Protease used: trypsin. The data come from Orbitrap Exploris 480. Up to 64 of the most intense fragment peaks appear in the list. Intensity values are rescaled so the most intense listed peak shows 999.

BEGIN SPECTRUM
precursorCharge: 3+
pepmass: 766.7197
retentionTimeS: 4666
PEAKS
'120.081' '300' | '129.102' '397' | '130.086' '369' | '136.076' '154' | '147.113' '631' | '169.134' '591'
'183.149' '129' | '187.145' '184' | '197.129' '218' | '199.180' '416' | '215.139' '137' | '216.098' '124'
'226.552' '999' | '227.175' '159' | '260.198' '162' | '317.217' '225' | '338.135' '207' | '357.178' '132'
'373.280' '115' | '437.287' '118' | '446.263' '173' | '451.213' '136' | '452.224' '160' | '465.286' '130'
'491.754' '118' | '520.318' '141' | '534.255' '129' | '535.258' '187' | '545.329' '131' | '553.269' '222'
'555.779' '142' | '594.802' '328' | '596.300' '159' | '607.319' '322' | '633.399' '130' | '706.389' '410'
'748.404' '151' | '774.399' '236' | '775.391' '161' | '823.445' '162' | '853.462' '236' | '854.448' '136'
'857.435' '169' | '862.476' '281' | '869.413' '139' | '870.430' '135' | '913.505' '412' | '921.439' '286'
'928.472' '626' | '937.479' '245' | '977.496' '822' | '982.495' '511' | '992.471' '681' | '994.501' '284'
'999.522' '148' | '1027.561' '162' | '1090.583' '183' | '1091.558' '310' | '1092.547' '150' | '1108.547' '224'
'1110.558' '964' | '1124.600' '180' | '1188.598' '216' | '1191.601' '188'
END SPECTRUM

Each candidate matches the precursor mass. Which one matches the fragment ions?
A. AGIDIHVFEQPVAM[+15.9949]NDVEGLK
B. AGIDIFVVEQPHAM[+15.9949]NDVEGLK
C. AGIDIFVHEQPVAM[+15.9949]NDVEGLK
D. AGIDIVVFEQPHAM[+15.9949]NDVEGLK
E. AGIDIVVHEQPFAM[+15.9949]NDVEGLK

A, peptide AGIDIHVFEQPVAM[+15.9949]NDVEGLK.

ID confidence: firm
Ion assignments: Imm-F at 120.081, y1-18 at 129.102, y1-17 at 130.086, y1 at 147.113, int PV-28 at 169.134, int PV at 197.129, y2 at 260.198, y3 at 317.217, b4 at 357.178, y4 at 446.263, y8-18^2+ at 452.224, b9^2+ at 491.754, y5 at 545.329, b10^2+ at 555.779, y11^2+ at 594.802, b6 at 607.319, b7 at 706.389, y7 at 774.399, b8 at 853.462, y8-64 at 857.435, y8 at 921.439, y9-64 at 928.472, b9 at 982.495, y9 at 992.471, y10 at 1091.558, b10-18 at 1092.547, b10 at 1110.558, y11-64 at 1124.600, y11 at 1188.598
Apparently also in the isolation window: IITHPNFNGNTLDNDIM[+15.9949]LIK (3+), giving b2 at 227.175, y3 at 373.280, b4 at 465.286, y4 at 520.318, y5 at 633.399, b7 at 823.445, y7 at 862.476, y8 at 977.496, y9 at 1090.583